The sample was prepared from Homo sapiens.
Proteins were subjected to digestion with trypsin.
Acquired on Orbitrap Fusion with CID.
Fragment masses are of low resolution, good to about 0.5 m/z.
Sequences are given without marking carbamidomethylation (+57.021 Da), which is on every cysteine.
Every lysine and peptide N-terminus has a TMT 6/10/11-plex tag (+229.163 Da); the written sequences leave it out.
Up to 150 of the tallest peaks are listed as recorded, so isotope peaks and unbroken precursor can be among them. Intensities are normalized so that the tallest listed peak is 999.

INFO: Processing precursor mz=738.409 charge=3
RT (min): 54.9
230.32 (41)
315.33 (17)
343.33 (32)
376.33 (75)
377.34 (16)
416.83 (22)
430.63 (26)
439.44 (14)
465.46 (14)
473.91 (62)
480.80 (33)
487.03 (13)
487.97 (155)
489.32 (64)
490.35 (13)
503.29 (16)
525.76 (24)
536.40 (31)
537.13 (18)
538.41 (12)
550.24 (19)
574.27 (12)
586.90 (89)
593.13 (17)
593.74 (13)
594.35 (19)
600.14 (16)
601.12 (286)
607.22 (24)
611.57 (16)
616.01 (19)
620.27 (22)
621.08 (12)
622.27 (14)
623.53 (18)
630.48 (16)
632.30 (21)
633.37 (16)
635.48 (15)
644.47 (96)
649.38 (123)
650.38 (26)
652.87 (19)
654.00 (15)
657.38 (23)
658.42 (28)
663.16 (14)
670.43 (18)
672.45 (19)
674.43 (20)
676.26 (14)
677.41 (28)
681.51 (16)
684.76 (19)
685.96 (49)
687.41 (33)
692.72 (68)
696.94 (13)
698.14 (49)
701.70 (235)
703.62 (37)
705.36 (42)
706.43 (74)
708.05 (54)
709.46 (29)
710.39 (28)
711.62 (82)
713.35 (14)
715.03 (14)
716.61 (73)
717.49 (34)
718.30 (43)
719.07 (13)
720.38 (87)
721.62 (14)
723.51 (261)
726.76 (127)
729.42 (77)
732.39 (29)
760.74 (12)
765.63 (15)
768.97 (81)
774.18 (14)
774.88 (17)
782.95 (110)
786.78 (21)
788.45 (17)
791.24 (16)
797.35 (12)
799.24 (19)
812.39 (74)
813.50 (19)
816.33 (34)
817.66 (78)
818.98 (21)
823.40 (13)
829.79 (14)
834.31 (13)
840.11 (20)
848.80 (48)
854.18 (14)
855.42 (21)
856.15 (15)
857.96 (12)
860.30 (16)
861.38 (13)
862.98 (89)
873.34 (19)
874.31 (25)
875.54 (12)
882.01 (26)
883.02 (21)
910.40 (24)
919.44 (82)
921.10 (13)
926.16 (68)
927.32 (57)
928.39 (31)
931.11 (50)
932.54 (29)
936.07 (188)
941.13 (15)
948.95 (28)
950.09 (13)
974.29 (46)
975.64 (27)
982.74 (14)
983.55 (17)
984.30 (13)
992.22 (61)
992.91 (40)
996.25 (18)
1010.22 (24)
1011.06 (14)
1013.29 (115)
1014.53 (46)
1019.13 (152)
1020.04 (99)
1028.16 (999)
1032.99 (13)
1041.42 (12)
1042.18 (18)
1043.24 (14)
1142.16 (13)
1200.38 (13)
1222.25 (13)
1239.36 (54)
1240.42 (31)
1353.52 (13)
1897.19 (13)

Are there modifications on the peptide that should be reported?
None to report.

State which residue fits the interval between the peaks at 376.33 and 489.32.
Measured gap 112.99 versus residue mass 113.08: a match to leucine or isoleucine (L/I).

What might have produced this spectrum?
ICKNPESNYCLK (confidence 99%)

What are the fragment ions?
343.33,b1
376.33,y1
377.34,y1 isotope
487.97,b4 2+
489.32,y2
490.35,y2 isotope
536.40,b5 2+
601.12,b6 2+
620.27,y8 2+
632.30,y3-NH3
644.47,b7 2+
649.38,y3
650.38,y3 isotope
677.41,y9 2+
701.70,b8 2+
782.95,b9 2+
812.39,y4
813.50,y4 isotope
862.98,b10 2+
919.44,b11 2+
936.07,y11 2+
1013.29,y6

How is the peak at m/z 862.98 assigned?
The identity of the m/z 862.98 peak is b10 2+: the first 10 residues (ICKNPESNYC), charge 2+.

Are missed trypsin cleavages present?
1 missed, following K3.

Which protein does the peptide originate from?
Alcohol dehydrogenase 1A (ADH1A, P07327), residues 103 to 114; number of other genes with the same peptide: 1.

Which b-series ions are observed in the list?
b1, b4, b5, b6, b7, b8, b9, b10 and b11.